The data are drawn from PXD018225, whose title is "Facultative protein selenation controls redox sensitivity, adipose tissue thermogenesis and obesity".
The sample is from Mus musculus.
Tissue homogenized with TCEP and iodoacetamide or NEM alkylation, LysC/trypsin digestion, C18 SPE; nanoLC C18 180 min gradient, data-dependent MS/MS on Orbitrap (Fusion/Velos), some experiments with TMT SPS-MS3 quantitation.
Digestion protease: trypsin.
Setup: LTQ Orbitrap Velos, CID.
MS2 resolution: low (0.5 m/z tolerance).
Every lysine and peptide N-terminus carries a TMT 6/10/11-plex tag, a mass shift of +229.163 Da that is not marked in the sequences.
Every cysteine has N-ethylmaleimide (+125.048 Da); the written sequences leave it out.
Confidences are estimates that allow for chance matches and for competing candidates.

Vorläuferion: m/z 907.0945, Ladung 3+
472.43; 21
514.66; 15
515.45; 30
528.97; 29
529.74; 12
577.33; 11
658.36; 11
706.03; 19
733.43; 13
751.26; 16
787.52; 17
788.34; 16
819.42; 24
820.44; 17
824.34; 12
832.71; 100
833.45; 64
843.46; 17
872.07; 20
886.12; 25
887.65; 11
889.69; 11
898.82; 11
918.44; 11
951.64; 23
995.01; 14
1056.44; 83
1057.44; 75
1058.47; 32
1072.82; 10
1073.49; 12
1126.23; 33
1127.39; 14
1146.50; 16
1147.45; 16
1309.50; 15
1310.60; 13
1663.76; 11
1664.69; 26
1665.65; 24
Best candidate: FGSHCGIPEQYCVSGVNTWR (confidence 99%)
Modified residues: only the fixed ones
Theoretical neutral mass: 2718.2522 Da
Precursor mass error: +3.5 ppm
Cleavages seen: 9 of 19
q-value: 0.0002
From protein: Myoferlin (Myof, Q69ZN7)
Precursor neutral mass: 2718.262 Da
Order taken from the database: F1-H4, C5-G6, E9-Q10, S14-V16, N17-R20
Peak labels:
819.42  y7
918.44  y8 +V
1146.50  y9 +C
1309.50  y10 +Y
1663.76  y13 +PEQ
832.71  y13^2+
658.36  b4
472.43  b6^2+ +CG
1056.44  b7 +I
528.97  b7^2+
577.33  b8^2+ +P
706.03  b10^2+ +EQ
787.52  b11^2+ +Y
1072.82  b16^2+
1310.60  y10 isotope